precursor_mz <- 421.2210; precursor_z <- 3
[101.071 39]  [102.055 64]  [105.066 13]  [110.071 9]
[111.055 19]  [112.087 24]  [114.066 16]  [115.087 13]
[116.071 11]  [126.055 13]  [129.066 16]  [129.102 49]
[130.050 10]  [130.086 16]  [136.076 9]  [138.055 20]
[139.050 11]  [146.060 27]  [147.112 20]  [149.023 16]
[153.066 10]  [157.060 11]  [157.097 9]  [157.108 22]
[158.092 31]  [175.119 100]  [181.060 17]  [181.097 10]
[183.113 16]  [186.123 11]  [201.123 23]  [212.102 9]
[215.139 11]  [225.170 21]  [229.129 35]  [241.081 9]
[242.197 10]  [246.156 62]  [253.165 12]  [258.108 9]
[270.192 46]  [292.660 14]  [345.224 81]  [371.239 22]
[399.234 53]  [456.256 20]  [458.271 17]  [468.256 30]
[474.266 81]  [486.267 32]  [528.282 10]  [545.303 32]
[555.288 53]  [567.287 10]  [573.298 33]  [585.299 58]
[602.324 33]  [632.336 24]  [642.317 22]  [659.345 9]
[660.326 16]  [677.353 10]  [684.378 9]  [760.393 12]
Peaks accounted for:
* 101.071 = Q immonium
* 102.055 = E immonium
* 112.087 = R-17 immonium
* 157.108 = y1-18
* 158.092 = y1-17
* 175.119 = y1
* 229.129 = y2-17
* 242.197 = a2
* 246.156 = y2
* 253.165 = b2-17
* 258.108 = int QE
* 270.192 = b2
* 292.660 = y5-18(2+)
* 345.224 = y3
* 371.239 = a3
* 399.234 = b3
* 456.256 = y4-18
* 458.271 = a4
* 468.256 = b4-18
* 474.266 = y4
* 486.267 = b4
* 545.303 = a5
* 555.288 = b5-18
* 573.298 = b5
* 585.299 = y5-17
* 602.324 = y5
* 632.336 = a6
* 642.317 = b6-18
* 660.326 = b6
Shortlist:
#1 RLESSSQEVAR, probability 99%
Chemical formula: C50H88N18O20 | Matched intensity: 68% | Observed mass: 1260.641 Da | Residues whose order the peaks leave open: R1-L2

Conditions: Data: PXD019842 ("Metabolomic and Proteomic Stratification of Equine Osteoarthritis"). Sample source (organism): Equus caballus. Conditions of this sample: material: synovial fluid; extract: ProteoMiner depleted. Protein digestion was performed with trypsin. Acquisition instrument: Q Exactive.